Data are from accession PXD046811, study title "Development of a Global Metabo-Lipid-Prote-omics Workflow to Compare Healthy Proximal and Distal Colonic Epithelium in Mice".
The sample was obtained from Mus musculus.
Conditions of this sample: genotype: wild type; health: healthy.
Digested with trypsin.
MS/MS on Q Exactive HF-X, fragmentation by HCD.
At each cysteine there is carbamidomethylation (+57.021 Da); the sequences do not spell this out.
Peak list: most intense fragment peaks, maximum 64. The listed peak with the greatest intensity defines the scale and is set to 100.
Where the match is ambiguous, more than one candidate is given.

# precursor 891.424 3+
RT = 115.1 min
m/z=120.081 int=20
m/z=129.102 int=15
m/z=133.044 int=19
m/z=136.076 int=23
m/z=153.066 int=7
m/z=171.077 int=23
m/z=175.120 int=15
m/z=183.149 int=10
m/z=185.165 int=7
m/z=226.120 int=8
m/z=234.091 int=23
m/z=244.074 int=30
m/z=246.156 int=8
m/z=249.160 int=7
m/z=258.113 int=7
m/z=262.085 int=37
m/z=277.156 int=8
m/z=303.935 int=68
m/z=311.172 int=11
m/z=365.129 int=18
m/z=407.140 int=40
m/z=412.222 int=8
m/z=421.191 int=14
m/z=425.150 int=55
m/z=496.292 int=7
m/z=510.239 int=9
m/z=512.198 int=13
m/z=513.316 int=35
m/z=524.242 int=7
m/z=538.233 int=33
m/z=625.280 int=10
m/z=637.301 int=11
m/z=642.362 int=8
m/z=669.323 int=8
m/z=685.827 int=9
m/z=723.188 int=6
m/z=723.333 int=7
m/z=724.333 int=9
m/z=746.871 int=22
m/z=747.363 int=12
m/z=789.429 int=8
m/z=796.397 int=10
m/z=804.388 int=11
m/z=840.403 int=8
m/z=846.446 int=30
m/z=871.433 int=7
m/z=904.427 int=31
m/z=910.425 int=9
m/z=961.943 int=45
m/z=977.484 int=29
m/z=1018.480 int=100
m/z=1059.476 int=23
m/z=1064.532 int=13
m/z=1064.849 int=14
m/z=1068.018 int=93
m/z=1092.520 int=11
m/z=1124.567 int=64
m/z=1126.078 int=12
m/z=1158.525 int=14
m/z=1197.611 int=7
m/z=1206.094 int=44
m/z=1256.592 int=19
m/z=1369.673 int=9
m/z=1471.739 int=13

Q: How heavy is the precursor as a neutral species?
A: Using (m/z − 1.00728) × 3, the mass is 2671.250 Da.

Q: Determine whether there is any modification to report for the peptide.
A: Negative.

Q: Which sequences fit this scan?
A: CTYLVLDEADRMLDMGFEPQIR (very high)

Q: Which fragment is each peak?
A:
120.081 immonium F
133.044 a(1)
136.076 immonium Y
175.120 y(1)
226.120 internal-PQ
234.091 a(2)
244.074 b(2)-H2O
249.160 internal-YL-CO
262.085 b(2)
277.156 internal-YL
407.140 b(3)-H2O
425.150 b(3)
496.292 y(4)-NH3
510.239 a(4)
513.316 y(4)
538.233 b(4)
637.301 b(5)
642.362 y(5)
746.871 y(12)(2+)
789.429 y(6)
804.388 y(13)(2+)
846.446 y(7)
904.427 y(15)(2+)
961.943 y(16)(2+)
977.484 y(8)
1018.480 y(17)(2+)
1068.018 y(18)(2+)
1092.520 y(9)
1124.567 y(19)(2+)
1206.094 y(20)(2+)

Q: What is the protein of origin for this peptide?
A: Probable ATP-dependent RNA helicase DDX17 (Ddx17, Q501J6), residues 240 to 261.

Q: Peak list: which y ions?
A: y1, y4, y5, y6, y7, y8, y9, y12, y13, y15, y16, y17, y18, y19 and y20.

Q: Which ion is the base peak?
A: Peak at m/z 1018.480, assigned y(17)(2+): the last 17 residues (LDEADRMLDMGFEPQIR), charge 2+.